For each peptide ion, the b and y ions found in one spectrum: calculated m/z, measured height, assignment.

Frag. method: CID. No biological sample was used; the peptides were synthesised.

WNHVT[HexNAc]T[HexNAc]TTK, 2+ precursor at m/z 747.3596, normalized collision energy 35
-----
(1307.633 1) y8
(1193.590 13) y7
(1056.531 16) y6
(957.462 28) y5
(841.384 2) b5
(654.320 5) y8(2+)
(653.335 4) y4
(597.298 100) y7(2+)
(537.257 22) b4
(438.188 19) b3
(421.196 4) b5(2+)
(349.208 2) y3
(301.130 11) b2
-----

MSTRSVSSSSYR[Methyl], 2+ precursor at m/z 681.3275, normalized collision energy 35
-----
(1173.521 75) b11
(1143.575 5) y10
(1010.457 22) b10
(923.425 12) b9
(886.427 100) y8
(836.393 12) b8
(799.394 38) y7
(749.361 11) b7
(700.326 63) y6
(662.329 12) b6
(615.807 12) y11(2+)
(613.294 28) y5
(587.264 4) b11(2+)
(572.291 17) y10(2+)
(563.261 16) b5
(526.262 13) y4
(521.767 8) y9(2+)
(505.732 3) b10(2+)
(476.229 22) b4
(462.216 2) b9(2+)
(443.717 3) y8(2+)
(439.230 6) y3
(418.700 4) b8(2+)
(352.198 10) y2
(331.668 1) b6(2+)
(320.127 3) b3
-----

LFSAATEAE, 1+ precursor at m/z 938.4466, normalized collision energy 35
-----
(791.393 100) b8
(720.356 90) b7
(678.294 27) y7
(591.262 27) y6
(520.225 10) y5
(490.266 12) b5
(449.188 8) y4
-----

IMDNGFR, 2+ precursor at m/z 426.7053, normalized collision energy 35
-----
(739.319 19) y6
(678.292 3) b6
(608.279 100) y5
(493.252 6) y4
(474.202 1) b4
(379.209 3) y3
(370.163 3) y6(2+)
(360.159 4) b3
(322.187 1) y2
(245.132 21) b2
(175.119 3) y1
-----